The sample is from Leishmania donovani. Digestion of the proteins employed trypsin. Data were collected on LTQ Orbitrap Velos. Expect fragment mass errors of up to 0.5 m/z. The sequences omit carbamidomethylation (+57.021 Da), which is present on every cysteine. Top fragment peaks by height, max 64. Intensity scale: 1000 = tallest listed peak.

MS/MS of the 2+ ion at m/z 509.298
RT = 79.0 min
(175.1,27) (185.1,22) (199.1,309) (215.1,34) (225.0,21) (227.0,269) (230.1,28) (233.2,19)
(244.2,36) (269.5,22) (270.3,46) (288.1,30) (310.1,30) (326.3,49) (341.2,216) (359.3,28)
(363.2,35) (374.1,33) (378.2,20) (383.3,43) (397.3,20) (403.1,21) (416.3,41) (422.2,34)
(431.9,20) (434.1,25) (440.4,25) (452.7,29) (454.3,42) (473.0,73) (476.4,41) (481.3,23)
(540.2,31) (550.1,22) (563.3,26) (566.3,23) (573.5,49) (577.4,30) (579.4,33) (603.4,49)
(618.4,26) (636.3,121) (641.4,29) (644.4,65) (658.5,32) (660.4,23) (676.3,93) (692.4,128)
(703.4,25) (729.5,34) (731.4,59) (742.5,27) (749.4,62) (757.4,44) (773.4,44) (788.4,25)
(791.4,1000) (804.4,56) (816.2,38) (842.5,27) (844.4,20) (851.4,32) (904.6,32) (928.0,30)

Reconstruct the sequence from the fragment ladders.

The neutral mass of the precursor (m/z 509.298, 2+) is 1016.581 Da.

From a start of water plus a proton (19.018), the y ions read from the C-terminal end:
y? 363.2: +344.2 = a stretch of undetermined residues
y? 476.4: +113.2 = L/I
y? 577.4: +101.0 = T
y? 692.4: +115.0 = D
y? 791.4: +99.0 = V
y? 904.6: +113.2 = L/I
The gap from the last y ion to the whole peptide (MH+) is 113.0, which corresponds to L/I

b ladder as read from the N-terminus, with a proton (1.007) as the base:
b2 227.0: +226.0 = a gap consistent with E + P, or L/I + L/I
b3 326.3: +99.3 = V
b? 742.5: +416.2 = a stretch of undetermined residues
Taking water and the last b ion from MH+ leaves 257.1 = a gap consistent with A + W, or C(+57.02) + P, or E + K/Q, or R + T

Across the two ladders, b 742.5 to the complement of y 363.2: 87.1 = S

The steps fix LLVDTLS{257.1}, where a mass stands for residues that they leave open. Leu and Ile weigh the same, so both are written L.

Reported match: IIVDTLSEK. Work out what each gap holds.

- EK: calculated 257.138, observed 257.1
The whole peptide comes to 1016.575 Da, against 1016.581 measured.

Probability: 99%
Peak identities: 199.1 a2; 227.0 b2; 326.3 b3; 363.2 y3; 476.4 y4; 577.4 y5; 692.4 y6; 742.5 b7; 773.4 y7-H2O; 791.4 y7; 904.6 y8